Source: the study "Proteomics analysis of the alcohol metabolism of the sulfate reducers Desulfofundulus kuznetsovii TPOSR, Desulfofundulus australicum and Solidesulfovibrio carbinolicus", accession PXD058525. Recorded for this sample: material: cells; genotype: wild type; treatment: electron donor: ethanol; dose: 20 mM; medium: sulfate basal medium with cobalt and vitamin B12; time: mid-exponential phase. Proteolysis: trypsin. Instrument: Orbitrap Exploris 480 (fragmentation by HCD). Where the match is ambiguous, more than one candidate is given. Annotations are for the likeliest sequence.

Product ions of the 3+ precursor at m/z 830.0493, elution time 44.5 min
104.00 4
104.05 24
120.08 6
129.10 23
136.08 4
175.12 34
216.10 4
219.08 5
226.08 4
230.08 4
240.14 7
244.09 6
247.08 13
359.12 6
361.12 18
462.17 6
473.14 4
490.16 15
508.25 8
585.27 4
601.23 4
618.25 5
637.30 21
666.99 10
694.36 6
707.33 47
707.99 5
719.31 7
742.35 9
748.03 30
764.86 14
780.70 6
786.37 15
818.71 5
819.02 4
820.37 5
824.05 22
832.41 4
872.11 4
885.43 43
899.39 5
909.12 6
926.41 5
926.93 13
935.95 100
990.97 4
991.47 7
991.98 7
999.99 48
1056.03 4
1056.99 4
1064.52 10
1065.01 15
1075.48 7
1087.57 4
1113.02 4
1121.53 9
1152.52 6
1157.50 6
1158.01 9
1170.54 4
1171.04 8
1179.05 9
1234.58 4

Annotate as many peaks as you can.
175.12 [y1+ +R], 508.25 [y4+ +AFD], 637.30 [y5+ +E], 899.39 [y7+ +FD], 585.27 [y9++ +NR], 707.33 [y11++ +MI], 764.86 [y12++ +D], 885.43 [y14++ +LQ], 935.95 [y15++ +T], 999.99 [y16++ +K], 1064.52 [y17++ +E], 1121.53 [y18++ +N], 748.03 [y18+++], 1179.05 [y19++ +D], 247.08 [b2+ +MD], 361.12 [b3+ +N], 490.16 [b4+ +E], 618.25 [b5+ +K], 719.31 [b6+ +T], 1075.48 [b9+ +LQD], 926.41 [b15++], 1157.50 [b19++], 1152.52 [y9-NH3+], 820.37 [y13-NH3++], 926.93 [y15-H2O++], 991.47 [y16-NH3++], 1113.02 [y18-NH3++], 1170.54 [y19-NH3++], 473.14 [b4-NH3+], 601.23 [b5-NH3+], 786.37 [b13-H2O++], 219.08 [a2+], 462.17 [a4+], 824.05 [prec-H2O+++], 216.10 [int. NE-CO], 226.08 [int. NE-H2O], 230.08 [int. DN], 244.09 [int. NE], 359.12 [int. DNE], 104.05 [immonium M], 120.08 [immonium F], 1065.01 [y17++ iso1], 1171.04 [y19-NH3++ iso1]

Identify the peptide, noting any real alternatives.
{"MDNEKTLQDMINRFDEAFDR": "99%"}